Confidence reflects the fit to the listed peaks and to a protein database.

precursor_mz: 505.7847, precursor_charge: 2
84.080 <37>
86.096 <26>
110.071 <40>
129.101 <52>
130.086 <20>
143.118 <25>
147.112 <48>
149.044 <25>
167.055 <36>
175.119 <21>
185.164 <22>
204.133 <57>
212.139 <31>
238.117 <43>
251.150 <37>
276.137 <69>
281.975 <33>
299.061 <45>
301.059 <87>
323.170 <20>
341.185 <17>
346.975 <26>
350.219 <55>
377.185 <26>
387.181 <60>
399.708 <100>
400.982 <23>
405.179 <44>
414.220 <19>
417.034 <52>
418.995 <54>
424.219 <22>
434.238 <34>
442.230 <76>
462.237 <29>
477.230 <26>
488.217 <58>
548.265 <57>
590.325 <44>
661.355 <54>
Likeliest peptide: VLHIAGTN(deam)GK (confidence 95%)
Modifications: deamidation on N8 | Precursor mass error: -0.8 ppm | Share of listed intensity explained: 37% | Bond coverage: 6 of 9 | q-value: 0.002 | Neutral mass: 1009.555 Da
Annotation: 84.080 = imm K-NH3, 86.096 = imm L/I, 110.071 = imm H, 129.101 = y1-H2O, 130.086 = y1-NH3, 147.112 = y1, 185.164 = a2, 204.133 = y2, 350.219 = b3, 399.708 = y8(2+), 424.219 = b9-NH3(2+), 477.230 = y5, 548.265 = y6, 661.355 = y7

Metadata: Recorded for this sample: organism: Saccharomyces cerevisiae. Protease for the digest: trypsin. Method used for fragmentation: HCD.